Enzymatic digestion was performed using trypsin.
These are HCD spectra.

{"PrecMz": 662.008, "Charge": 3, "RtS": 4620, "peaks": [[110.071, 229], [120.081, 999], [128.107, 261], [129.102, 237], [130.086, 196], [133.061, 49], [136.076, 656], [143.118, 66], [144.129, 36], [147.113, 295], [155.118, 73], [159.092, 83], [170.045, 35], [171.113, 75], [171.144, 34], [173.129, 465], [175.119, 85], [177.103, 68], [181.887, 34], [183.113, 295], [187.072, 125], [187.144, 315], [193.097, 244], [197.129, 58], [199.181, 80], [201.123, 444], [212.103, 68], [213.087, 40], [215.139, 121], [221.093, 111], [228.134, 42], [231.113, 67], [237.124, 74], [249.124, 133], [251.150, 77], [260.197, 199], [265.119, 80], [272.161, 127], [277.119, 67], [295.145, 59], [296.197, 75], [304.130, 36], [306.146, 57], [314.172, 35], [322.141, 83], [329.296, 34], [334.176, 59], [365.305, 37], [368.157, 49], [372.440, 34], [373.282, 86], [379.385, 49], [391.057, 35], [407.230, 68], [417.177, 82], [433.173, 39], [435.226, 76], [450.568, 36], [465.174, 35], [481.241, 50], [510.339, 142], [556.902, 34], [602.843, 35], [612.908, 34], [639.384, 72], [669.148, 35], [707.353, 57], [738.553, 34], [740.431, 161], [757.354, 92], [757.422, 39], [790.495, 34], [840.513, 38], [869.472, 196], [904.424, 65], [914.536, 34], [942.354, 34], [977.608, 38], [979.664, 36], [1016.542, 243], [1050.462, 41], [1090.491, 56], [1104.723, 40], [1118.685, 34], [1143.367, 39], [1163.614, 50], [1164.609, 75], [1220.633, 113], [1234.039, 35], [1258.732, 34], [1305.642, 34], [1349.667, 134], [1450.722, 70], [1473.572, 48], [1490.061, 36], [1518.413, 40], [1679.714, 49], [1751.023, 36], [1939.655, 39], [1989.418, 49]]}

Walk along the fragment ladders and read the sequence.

For precursor m/z 662.008 and charge 3+: neutral mass 1983.002 Da.

For the y series, read from the C-terminus and start from water plus a proton (19.018):
y1 147.113: +128.095 = K
y2 260.197: +113.084 = L/I
y3 373.282: +113.085 = L/I
y4 510.339: +137.057 = H
y5 639.384: +129.045 = E
y6 740.431: +101.047 = T
y7 869.472: +129.041 = E
y8 1016.542: +147.070 = F
y9 1163.614: +147.072 = F
y10 1220.633: +57.019 = G
y11 1349.667: +129.034 = perhaps E
y12 1450.722: +101.055 = T
End of the y ladder to MH+: 533.29 = an unresolved gap

From these steps alone: [gap 533.29]T[gap 129.034]GFFETEHLLK. Any L could be I.

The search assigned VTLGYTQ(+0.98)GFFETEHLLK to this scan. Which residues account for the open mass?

- VTLGY: calculated 533.285, observed 533.29
- Q(+0.98): calculated 129.043, observed 129.034
Calculated mass 1982.999 Da; observed 1983.002 Da.

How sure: near certain
Annotated peaks: 110.071 -> immonium H; 120.081 -> immonium F; 129.102 -> y1-H2O; 130.086 -> y1-NH3; 136.076 -> immonium Y; 143.118 -> LG-CO internal; 147.113 -> y1; 171.113 -> LG internal; 173.129 -> a2; 183.113 -> b2-H2O; 187.072 -> Q(+0.98)G internal; 187.144 -> y3^2; 193.097 -> GY-CO internal; 197.129 -> TL-H2O internal; 201.123 -> b2; 215.139 -> TL internal; 221.093 -> GY internal; 237.124 -> YT-CO internal; 249.124 -> FE-CO internal; 251.150 -> HL internal; 260.197 -> y2; 265.119 -> YT internal; 272.161 -> TLG internal; 277.119 -> FE internal; 295.145 -> FF internal; 296.197 -> b3-H2O; 304.130 -> GYT-H2O internal; 322.141 -> GYT internal; 334.176 -> LGY internal; 368.157 -> TEH internal; 373.282 -> y3; 435.226 -> TLGY internal; 481.241 -> TEHL internal; 510.339 -> y4; 639.384 -> y5; 740.431 -> y6; 869.472 -> y7; 1016.542 -> y8; 1163.614 -> y9; 1220.633 -> y10; 1349.667 -> y11; 1450.722 -> y12